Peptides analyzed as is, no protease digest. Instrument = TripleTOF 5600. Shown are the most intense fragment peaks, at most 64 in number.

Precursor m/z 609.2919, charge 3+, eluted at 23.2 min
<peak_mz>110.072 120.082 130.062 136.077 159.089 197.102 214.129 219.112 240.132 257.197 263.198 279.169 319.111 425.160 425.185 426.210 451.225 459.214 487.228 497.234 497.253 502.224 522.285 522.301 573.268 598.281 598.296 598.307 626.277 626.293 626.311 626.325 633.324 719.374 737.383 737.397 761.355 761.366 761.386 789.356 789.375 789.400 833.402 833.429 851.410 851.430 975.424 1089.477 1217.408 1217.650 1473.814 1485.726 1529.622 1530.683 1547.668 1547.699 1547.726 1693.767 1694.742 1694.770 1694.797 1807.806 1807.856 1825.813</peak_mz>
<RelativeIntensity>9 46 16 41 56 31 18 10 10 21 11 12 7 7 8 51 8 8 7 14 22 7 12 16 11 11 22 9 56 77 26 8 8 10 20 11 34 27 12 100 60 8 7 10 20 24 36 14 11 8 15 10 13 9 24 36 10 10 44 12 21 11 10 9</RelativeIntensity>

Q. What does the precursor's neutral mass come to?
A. Taking the proton mass 1.00728 off the m/z and then multiplying by 3 gives 1824.854 Da.

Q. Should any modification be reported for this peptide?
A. No, none.

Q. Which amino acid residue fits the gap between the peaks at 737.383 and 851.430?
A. The two peaks differ by 114.047; this matches asparagine (N), residue mass 114.043.

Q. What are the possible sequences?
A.
1. GRPDAEYWNSQKDFL, probability 99%

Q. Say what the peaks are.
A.
y2	279.169
y4	522.285
y6	737.383
y7	851.430
b2	214.129
b4	426.210
b5	497.253
b6	626.293
b7	789.356
b8	975.424
b9	1089.477
b13	1547.699
b14	1694.742
y5-17	633.324
y6-18	719.374
y7-18	833.402
b2-17	197.102
b13-17	1530.683
a6	598.296
a7	761.355
int. SQKD	459.214
Imm-F	120.082
Imm-Y	136.077
Imm-W	159.089

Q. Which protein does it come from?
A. HLA class II histocompatibility antigen, DR beta 5 chain (HLA-DRB5, Q30154), residues 83 to 97.

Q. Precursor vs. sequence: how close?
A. The calculated m/z equals 609.2883; accordingly, the error equals +5.9 ppm.

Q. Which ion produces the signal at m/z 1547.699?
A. m/z 1547.699: b13, the first 13 residues (GRPDAEYWNSQKD), charge 1+.